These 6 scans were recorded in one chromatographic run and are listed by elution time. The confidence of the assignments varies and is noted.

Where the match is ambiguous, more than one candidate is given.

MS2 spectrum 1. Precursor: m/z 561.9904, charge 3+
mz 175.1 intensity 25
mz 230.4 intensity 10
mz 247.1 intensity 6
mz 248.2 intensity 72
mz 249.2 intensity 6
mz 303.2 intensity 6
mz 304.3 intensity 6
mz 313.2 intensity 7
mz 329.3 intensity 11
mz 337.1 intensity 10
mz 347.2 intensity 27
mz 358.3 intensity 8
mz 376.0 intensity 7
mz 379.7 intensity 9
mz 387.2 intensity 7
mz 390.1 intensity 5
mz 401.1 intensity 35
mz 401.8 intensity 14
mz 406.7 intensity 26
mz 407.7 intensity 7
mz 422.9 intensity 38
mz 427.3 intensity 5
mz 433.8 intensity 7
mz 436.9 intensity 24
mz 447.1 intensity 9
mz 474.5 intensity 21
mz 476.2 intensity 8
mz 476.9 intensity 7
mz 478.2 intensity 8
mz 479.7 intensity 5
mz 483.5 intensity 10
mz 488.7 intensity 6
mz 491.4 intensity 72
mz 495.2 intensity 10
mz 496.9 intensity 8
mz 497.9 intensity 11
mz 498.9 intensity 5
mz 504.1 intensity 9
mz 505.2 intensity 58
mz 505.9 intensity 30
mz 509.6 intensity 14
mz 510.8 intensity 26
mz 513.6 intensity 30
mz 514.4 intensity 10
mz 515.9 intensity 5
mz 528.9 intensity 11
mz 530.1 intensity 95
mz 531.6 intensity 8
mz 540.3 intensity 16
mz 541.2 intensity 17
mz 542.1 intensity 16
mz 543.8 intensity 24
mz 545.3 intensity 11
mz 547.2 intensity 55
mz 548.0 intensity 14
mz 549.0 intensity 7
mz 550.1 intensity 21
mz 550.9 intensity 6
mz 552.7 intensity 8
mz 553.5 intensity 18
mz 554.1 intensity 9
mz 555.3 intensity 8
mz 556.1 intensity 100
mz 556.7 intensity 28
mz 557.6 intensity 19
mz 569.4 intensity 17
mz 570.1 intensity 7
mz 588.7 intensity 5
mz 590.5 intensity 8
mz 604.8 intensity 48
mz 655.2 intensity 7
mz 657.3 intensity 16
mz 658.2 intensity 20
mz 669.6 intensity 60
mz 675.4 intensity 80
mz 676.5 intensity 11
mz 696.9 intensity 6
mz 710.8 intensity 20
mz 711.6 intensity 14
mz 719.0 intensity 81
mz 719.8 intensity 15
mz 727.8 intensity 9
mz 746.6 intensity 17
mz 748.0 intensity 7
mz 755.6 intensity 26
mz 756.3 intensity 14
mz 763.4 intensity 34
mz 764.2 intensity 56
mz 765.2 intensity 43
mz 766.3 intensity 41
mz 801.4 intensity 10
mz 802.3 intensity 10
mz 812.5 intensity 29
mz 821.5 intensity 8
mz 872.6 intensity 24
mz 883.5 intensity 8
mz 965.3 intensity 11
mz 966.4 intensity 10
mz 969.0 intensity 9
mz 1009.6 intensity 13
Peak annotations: none
Best candidate: unassigned

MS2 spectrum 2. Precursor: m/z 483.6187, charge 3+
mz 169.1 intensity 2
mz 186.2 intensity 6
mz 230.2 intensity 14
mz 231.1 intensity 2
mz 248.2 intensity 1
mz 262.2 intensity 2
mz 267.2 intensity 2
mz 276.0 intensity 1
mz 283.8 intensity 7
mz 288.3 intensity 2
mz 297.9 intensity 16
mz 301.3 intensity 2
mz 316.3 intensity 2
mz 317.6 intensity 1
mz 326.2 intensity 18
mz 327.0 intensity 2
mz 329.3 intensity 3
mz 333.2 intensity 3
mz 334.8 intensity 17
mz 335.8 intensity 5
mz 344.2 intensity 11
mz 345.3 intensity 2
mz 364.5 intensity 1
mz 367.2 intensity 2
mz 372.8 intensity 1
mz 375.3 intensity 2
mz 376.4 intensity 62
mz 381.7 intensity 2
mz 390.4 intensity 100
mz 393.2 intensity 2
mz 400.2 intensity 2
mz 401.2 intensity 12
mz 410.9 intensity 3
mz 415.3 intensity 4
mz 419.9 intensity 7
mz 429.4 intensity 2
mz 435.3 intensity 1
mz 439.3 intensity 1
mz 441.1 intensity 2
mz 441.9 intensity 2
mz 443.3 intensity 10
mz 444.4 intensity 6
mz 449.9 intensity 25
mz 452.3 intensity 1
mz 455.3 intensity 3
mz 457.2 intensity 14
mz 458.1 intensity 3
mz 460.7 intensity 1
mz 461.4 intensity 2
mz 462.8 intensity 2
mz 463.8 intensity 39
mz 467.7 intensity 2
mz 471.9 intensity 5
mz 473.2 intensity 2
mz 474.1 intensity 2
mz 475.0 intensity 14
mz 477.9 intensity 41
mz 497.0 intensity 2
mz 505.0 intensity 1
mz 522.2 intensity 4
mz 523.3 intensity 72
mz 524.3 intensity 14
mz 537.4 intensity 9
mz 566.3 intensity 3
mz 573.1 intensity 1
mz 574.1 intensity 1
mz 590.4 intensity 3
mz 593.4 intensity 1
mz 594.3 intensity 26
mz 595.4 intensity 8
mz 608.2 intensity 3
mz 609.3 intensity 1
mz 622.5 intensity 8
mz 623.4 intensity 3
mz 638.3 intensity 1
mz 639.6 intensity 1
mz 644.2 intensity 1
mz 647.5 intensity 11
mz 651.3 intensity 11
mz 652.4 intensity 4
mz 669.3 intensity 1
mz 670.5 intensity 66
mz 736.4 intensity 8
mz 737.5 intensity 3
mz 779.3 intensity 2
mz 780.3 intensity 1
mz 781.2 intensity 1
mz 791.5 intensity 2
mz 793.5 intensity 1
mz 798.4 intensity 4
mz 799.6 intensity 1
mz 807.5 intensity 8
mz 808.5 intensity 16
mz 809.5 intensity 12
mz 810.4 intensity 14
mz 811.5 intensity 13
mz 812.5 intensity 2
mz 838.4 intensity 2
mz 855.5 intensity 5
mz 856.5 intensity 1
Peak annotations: {"297.9": "y3(2+)", "329.3": "b1", "376.4": "y1", "415.3": "a2", "443.3": "b2", "463.8": "b7(2+)", "477.9": "prec-H2O(3+)", "523.3": "y2", "524.3": "y2 13C", "537.4": "b8(2+)", "594.3": "y3", "595.4": "y3 13C", "855.5": "b6", "856.5": "b6 13C"}
Best candidate: (tmt)-VNPMLAAM(ox)K(tmt)
Estimated confidence: tentative, 50%

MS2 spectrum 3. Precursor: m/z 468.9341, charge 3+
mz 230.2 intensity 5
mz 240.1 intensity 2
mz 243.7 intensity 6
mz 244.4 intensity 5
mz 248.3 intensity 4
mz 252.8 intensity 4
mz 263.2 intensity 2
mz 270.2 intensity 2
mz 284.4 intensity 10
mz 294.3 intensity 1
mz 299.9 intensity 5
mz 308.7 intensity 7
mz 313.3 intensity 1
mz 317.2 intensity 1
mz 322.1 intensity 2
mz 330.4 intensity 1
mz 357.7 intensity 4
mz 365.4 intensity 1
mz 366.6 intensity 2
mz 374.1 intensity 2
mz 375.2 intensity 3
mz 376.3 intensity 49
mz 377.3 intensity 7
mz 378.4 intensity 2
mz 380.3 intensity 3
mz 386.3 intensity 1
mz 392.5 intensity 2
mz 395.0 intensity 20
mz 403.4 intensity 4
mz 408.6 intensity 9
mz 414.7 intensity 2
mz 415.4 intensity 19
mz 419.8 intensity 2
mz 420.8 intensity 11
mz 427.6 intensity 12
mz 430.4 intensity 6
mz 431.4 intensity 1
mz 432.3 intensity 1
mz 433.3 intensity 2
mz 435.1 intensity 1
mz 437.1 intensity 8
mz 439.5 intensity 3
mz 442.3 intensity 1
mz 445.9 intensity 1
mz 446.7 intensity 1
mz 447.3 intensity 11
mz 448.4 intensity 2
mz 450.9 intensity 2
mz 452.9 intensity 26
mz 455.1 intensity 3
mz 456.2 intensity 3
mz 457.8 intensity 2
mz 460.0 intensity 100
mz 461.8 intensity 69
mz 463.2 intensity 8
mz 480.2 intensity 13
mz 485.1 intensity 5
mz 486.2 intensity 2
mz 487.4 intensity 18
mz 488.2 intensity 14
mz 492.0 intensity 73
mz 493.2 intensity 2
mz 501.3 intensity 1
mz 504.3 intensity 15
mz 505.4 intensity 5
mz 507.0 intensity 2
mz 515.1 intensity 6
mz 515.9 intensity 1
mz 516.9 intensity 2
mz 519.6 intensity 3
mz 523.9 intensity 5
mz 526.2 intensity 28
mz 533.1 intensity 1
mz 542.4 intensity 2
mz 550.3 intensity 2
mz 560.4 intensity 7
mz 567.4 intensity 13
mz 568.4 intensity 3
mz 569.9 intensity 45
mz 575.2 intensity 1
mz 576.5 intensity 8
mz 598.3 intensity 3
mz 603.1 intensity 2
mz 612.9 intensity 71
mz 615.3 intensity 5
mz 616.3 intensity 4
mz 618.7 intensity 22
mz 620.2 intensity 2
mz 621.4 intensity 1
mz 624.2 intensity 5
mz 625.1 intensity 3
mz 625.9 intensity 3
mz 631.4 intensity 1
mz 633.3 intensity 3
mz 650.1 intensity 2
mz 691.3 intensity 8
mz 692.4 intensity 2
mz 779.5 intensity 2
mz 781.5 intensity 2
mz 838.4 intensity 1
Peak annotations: {"376.3": "y1", "377.3": "y1 13C", "460.0": "y5(2+)", "487.4": "b2 or y2-NH3", "504.3": "y2", "505.4": "y2 13C", "598.3": "b3-H2O"}
Best candidate: (tmt)-QEEERQK(tmt)
Estimated confidence: fair, 75%

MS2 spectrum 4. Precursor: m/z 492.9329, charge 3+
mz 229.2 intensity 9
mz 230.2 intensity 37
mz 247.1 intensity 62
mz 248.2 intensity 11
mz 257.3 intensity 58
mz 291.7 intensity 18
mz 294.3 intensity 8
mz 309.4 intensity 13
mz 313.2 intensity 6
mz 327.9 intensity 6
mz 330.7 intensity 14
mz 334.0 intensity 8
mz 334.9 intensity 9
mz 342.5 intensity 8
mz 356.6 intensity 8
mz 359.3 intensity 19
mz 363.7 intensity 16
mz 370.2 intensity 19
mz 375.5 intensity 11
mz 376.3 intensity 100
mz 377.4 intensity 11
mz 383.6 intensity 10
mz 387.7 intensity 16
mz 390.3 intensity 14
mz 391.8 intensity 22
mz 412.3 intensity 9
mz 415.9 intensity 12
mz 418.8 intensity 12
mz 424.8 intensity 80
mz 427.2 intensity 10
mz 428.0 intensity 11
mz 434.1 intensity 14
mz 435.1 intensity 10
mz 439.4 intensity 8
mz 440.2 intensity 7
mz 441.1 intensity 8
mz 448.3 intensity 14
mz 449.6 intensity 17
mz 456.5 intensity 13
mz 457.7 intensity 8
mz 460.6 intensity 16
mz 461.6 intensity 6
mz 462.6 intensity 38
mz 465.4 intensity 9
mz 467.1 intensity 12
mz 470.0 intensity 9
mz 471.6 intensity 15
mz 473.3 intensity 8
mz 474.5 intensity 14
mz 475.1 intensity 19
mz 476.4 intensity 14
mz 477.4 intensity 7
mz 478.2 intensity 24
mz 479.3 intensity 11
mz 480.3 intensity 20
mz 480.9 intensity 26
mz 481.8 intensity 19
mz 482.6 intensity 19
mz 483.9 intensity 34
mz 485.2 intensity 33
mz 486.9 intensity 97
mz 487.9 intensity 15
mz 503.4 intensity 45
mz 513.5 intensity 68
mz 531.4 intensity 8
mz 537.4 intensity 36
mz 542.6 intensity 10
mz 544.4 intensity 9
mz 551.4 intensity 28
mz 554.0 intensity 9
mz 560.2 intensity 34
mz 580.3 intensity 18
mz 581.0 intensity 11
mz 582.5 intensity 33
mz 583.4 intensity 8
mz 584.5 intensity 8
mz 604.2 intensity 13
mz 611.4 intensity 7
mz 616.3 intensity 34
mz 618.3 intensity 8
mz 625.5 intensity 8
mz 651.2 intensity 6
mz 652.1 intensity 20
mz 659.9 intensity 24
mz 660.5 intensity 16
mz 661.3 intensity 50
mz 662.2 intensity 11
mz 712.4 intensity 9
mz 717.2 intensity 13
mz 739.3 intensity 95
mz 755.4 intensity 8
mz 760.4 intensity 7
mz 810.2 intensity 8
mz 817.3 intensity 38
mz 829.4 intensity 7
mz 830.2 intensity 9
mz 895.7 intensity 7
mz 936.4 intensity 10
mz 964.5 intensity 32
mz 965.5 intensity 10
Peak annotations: {"257.3": "y2(2+)", "359.3": "y4(2+) or y1-NH3", "376.3": "y1", "377.4": "y1 13C", "390.3": "b1", "439.4": "y5(2+)", "486.9": "prec-H2O(3+)", "503.4": "b2", "513.5": "y2", "544.4": "y7(2+)", "551.4": "b7(2+)", "660.5": "y3", "760.4": "b4", "817.3": "b5", "964.5": "b6", "965.5": "b6 13C"}
Best candidate: (tmt)-C(cam)LPC(cam)GFHK(tmt)
Estimated confidence: good, 95%
PTMs: a TMT 6/10/11-plex tag on the N-terminus, carbamidomethylation on C1, carbamidomethylation on C4 and a TMT 6/10/11-plex tag on K8
Monoisotopic mass: 1475.7783 Da
Mass error: -1.0 ppm
Order not fixed by the main ion series: none

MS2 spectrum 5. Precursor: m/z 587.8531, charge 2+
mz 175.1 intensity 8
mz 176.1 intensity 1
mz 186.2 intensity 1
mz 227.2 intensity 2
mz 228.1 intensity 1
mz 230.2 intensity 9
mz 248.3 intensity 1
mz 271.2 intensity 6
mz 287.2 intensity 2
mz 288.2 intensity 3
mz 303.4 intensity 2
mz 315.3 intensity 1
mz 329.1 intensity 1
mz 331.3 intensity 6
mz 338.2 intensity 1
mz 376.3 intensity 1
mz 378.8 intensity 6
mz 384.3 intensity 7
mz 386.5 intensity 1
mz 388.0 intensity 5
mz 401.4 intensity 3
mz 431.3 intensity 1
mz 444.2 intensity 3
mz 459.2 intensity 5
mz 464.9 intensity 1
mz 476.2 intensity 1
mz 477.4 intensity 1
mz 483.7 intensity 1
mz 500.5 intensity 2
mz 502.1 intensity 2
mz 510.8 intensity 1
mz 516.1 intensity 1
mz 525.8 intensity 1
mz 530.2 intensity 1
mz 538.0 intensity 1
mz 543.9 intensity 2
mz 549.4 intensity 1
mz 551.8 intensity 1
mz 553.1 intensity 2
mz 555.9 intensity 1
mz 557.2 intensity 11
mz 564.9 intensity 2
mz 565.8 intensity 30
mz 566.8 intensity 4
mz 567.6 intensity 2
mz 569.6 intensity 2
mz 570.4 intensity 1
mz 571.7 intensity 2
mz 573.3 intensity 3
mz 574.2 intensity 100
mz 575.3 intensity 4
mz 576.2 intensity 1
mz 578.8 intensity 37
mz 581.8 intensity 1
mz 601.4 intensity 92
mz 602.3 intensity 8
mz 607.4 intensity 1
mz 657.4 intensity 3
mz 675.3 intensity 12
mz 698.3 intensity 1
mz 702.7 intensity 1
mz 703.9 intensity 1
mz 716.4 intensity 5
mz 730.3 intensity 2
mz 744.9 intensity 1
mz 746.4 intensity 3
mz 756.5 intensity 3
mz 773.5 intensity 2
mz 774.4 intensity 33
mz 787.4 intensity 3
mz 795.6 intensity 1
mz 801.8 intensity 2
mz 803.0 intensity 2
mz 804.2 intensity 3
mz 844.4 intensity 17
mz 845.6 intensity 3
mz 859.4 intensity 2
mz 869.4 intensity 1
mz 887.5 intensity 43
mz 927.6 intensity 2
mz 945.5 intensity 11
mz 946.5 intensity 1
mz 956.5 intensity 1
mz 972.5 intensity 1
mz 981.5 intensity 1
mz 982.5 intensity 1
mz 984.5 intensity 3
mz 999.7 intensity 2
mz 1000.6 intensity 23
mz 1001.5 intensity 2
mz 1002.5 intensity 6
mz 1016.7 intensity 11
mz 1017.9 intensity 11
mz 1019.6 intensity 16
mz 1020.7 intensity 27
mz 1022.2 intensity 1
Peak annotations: none
Best candidate: no confident match

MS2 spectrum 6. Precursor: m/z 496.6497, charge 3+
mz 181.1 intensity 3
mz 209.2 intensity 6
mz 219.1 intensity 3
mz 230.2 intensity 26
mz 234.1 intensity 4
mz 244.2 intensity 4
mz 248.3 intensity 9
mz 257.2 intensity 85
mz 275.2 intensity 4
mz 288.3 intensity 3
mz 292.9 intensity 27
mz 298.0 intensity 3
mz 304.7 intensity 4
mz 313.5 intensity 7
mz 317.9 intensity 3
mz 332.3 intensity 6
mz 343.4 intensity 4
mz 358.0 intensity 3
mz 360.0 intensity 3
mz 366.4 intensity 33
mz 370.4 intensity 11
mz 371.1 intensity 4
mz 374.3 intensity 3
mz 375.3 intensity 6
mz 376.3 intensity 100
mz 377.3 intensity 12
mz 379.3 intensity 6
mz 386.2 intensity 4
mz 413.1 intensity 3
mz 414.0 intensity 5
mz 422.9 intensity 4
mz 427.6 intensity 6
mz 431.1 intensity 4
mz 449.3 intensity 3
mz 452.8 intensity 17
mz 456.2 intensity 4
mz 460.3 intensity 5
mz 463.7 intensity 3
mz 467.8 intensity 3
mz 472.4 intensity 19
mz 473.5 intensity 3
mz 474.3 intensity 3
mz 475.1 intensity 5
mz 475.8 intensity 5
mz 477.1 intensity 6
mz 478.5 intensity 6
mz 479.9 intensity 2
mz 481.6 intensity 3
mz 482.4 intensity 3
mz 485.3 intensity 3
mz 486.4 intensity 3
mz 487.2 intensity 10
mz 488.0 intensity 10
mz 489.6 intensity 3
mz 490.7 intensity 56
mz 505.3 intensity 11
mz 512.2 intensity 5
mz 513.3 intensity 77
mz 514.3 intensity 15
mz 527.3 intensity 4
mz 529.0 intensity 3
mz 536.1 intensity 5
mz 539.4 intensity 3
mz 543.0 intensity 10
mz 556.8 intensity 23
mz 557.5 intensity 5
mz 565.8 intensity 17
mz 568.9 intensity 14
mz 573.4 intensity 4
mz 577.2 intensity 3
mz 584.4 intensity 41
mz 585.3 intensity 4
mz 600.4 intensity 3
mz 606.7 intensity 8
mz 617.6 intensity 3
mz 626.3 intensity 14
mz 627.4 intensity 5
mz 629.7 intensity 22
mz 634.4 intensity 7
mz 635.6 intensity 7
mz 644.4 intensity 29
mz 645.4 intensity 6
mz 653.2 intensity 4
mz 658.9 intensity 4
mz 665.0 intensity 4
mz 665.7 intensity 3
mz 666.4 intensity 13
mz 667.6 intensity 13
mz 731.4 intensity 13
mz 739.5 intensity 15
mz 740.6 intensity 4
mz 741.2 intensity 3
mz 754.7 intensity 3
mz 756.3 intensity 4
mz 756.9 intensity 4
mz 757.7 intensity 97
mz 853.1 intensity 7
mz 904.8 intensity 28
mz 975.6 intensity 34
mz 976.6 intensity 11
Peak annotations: {"257.2": "y2(2+)", "292.9": "y3(2+)", "366.4": "y4(2+)", "370.4": "b5-H2O(2+)", "376.3": "y1", "377.3": "y1 13C", "452.8": "b6(2+)", "490.7": "prec-H2O(3+)", "513.3": "y2", "514.3": "y2 13C", "539.4": "b3-H2O", "556.8": "b8(2+)", "573.4": "y8(2+)", "584.4": "y3", "585.3": "y3 13C", "644.4": "b4", "645.4": "b4 13C", "731.4": "y4", "739.5": "b5-H2O", "740.6": "b5-H2O 13C", "975.6": "b7", "976.6": "b7 13C"}
Best candidate: (tmt)-LLTSLFAHK(tmt)
Estimated confidence: firm, 98%
PTMs: a TMT 6/10/11-plex tag on the N-terminus and a TMT 6/10/11-plex tag on K9
Monoisotopic mass: 1486.9277 Da
Mass error: -0.3 ppm
Order not fixed by the main ion series: L2-S4

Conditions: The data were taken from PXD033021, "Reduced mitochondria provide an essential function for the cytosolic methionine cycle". The sample was obtained from Paratrimastix pyriformis. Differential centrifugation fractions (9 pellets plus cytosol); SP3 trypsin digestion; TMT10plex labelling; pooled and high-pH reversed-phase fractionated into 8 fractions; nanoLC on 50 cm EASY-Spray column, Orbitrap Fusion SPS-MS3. Sample details: material: cells; tmt channels: differential centrifugation subcellular fractions (LOPIT). Proteins were cut into peptides with trypsin. The peptide ions were fragmented by CID; the mass spectrometer was Orbitrap Fusion. Fragments were measured at unit resolution, so match them within 0.5 m/z.